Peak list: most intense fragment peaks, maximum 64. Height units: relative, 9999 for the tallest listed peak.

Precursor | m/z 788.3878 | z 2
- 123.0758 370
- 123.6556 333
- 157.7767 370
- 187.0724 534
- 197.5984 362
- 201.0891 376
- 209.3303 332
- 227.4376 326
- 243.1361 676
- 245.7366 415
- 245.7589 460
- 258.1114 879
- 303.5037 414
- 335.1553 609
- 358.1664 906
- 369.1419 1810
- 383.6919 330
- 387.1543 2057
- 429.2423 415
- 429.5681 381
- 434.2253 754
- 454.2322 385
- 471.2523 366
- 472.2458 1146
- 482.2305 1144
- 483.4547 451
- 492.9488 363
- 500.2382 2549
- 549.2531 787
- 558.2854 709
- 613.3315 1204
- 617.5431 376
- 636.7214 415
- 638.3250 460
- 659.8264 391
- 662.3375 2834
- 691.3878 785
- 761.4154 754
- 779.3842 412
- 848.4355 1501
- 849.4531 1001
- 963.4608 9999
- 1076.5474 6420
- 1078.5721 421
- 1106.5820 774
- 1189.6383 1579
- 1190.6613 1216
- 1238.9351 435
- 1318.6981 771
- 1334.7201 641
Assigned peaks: [(335.1553, "y2 +C[Carbamidomethyl]R"), (434.2253, "y3 +V"), (549.2531, "y4 +D"), (662.3375, "y5 +L"), (761.4154, "y6 +V"), (848.4355, "y7 +S"), (963.4608, "y8 +D"), (482.2305, "y8 2+"), (1076.5474, "y9 +I"), (1189.6383, "y10 +L"), (1318.6981, "y11 +E"), (187.0724, "b2 +EG"), (258.1114, "b3 +A"), (387.1543, "b4 +E"), (500.2382, "b5 +L"), (613.3315, "b6 +I"), (369.1419, "b4-H2O"), (472.2458, "a5"), (779.3842, "p-H2O 2+"), (201.0891, "internal AE"), (243.1361, "internal EL"), (471.2523, "internal ELID")]
Possible identities:
1. EGAELIDSVLDVC[Carbamidomethyl]R, very high
PTMs: carbamidomethylation on C13
Mass error: +0.0 ppm
Bonds covered: 11 of 13
Protein match: Tubulin beta chain (Btub, D9YM19)
Residues whose order the peaks leave open: E1-G2, C13-R14

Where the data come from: The material is from Diplonema papillatum. Sample conditions: strain: ATCC 50162; material: cells; medium: ocean salt medium with 1% horse serum and 0.04% yeast extract; time: late exponential phase. The protease here was trypsin. Run on LTQ Orbitrap Elite. Note that fragments of known charge are reported as if singly charged.